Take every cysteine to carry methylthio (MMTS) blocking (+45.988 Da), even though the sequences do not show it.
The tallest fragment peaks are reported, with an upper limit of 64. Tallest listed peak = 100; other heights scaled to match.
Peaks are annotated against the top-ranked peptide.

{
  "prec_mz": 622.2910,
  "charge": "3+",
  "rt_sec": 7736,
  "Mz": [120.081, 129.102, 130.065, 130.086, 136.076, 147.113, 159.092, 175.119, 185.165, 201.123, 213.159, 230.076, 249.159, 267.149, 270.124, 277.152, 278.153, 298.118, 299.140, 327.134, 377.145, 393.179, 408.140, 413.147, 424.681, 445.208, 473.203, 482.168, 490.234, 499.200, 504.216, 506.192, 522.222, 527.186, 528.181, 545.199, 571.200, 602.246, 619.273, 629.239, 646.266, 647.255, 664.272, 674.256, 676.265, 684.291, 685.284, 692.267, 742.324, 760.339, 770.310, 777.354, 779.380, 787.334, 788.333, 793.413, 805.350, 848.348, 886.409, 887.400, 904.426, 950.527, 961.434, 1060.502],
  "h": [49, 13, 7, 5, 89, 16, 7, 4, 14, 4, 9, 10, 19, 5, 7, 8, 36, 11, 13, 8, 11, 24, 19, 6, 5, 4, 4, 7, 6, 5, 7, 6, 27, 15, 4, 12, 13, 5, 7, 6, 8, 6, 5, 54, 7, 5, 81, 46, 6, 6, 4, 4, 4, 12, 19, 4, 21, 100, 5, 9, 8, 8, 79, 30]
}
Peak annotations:
mz,ion
848.348,y6
136.076,immonium Y
685.284,y5
961.434,y7
674.256,b5-H2O
120.081,immonium F
692.267,b5
278.153,y2
1060.502,y8
522.222,y4
393.179,y3
805.350,b6
408.140,int YED
249.159,int LY-CO
147.113,y1
527.186,b4-H2O
185.165,int LV-CO
571.200,int YYED
299.140,int YY-CO
129.102,y1-H2O
787.334,b6-H2O
545.199,b4
377.145,int DNF
298.118,b2-H2O
230.076,int DN
887.400,b7-NH3
213.159,int LV
277.152,int LY
904.426,b7
327.134,int YY
504.216,y4-H2O
159.092,immonium W
413.147,b3-H2O
664.272,a5
886.409,b7-H2O
130.086,y1-NH3
424.681,y6^2
777.354,a6
Interpretation: EWDNFLVLYYEDMK
Probability: 0.99
Formula: C88H121N17O26S
Monoisotopic mass: 1863.8389 Da
Mass error: +6.6 ppm
Intensity explained: 85%
Cleavages seen: 10 of 13
Neutral mass: 1863.851 Da
Order not shown by the fragments: E1-N4

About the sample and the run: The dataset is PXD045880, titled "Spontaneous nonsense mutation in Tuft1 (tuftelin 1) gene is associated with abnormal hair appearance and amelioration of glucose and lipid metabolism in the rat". Sample source (organism): Rattus norvegicus. Sample conditions: strain: BXH6 recombinant inbred; material: liver; genotype: wild type. The peptides come from proteins digested with trypsin. Instrument: Orbitrap Exploris 480, HCD.